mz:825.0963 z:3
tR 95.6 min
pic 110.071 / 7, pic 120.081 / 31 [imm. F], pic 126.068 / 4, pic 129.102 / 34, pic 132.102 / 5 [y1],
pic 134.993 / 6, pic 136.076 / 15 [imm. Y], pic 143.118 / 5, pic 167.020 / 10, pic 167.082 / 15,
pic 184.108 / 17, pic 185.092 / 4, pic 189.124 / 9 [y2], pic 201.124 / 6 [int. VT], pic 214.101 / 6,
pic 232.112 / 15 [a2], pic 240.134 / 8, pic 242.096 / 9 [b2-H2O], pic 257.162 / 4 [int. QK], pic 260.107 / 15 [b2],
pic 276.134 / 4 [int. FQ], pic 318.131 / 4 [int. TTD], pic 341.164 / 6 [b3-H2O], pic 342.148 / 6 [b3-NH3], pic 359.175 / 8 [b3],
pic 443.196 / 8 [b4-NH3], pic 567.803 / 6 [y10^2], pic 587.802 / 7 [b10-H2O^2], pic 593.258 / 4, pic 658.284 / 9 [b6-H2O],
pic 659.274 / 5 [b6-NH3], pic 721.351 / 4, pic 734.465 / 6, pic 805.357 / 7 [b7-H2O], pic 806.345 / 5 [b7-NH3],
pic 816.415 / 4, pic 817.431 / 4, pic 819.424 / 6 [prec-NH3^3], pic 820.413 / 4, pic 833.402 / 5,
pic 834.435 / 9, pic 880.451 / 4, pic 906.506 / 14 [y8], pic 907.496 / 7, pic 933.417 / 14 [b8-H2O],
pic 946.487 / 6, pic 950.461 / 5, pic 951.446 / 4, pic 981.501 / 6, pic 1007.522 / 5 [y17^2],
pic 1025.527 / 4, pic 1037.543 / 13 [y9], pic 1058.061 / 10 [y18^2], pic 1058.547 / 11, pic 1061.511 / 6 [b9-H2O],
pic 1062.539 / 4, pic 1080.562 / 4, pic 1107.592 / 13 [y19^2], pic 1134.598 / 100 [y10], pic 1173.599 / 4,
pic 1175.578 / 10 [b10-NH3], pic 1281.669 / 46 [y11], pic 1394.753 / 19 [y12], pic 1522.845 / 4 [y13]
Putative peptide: QMVTTDFQKIFPMGDRLYIGL (confidence 0.90)
Modifications: none; Precursor mass error: +5.1 ppm; Bond coverage: 11 of 20; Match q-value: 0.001; Protein match: Proteasome subunit beta type-3 (PSMB3, P49720); Protein positions: 33-53; Order not shown by the fragments: Q1-M2, T5-Q8, G14-I19

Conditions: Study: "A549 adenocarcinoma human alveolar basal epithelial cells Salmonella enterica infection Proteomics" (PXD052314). Species listed for the study: Escherichia coli and Homo sapiens. Sample preparation did not include digestion with a protease. Tandem mass spectra were obtained on Orbitrap Exploris 480 by means of HCD fragmentation.